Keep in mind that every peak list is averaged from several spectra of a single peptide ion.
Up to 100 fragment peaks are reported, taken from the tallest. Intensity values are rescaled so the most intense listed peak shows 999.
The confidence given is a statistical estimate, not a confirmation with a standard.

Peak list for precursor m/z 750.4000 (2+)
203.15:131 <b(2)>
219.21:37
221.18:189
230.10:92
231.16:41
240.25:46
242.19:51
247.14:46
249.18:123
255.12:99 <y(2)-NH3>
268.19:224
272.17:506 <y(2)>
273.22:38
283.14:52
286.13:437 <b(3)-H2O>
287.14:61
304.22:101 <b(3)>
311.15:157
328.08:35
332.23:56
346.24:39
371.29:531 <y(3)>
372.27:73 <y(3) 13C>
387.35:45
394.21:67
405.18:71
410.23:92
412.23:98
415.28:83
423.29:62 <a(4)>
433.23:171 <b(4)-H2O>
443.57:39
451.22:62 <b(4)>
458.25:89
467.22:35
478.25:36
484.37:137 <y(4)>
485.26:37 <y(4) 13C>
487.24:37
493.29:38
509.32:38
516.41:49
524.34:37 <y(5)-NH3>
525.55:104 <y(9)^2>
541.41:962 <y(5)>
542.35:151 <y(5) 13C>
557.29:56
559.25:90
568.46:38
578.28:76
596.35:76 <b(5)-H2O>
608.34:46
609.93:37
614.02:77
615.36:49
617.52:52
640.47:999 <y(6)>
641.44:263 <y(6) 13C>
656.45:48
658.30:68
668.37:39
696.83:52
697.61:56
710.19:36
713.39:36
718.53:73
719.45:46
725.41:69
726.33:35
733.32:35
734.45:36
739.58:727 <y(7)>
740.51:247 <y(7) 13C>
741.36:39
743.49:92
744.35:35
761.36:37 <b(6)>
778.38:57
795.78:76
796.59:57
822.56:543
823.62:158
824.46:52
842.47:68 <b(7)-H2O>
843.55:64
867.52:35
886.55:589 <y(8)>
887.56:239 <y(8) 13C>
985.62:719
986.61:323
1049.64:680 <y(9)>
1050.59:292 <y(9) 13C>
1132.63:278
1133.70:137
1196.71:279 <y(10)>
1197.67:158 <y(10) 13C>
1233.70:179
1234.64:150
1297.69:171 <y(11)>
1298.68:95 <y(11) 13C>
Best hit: TTTFYM[Oxidation]VVGIVPR
Estimated probability: 99%
Molecular formula: C69H110N16O19S; Calculated monoisotopic mass: 1498.7854 Da; Explained intensity: 58%; Bonds covered: 10 of 12; Protein match: Lipopolysaccharide export system ATP-binding protein LptB (lptB, P0A9V1); Location: 43-55; Taxon: Escherichia coli; Residues the ladder does not order: P12-R13

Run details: Species: Escherichia coli. For these spectra the fragmentation method was HCD. MS2 resolution: low (0.5 m/z tolerance).